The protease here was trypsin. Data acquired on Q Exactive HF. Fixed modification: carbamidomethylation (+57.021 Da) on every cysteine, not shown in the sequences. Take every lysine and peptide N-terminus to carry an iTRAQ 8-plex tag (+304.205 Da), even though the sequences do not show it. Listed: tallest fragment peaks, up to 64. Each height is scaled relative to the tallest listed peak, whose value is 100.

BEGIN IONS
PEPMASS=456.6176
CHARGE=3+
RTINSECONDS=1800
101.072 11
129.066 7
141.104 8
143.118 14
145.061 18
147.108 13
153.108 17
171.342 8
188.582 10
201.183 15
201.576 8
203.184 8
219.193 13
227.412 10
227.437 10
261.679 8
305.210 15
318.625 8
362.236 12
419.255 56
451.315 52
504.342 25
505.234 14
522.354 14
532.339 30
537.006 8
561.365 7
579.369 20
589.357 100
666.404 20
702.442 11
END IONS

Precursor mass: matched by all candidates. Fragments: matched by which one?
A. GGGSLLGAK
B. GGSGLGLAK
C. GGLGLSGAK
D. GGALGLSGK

C fits best. The b and y ion matches total 6 for A, 5 for B, 10 for C and 3 for D.

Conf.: 99%
Ion assignments: internal GA-CO 101.072 | internal GA 129.066 | internal SG 145.061 | y2^2+ 261.679 | intact tag 305.210 | b1 362.236 | b2 419.255 | y1 451.315 | a3 504.342 | y2 522.354 | b3 532.339 | y3-H2O 561.365 | y3 579.369 | b4 589.357 | y4 666.404 | b5 702.442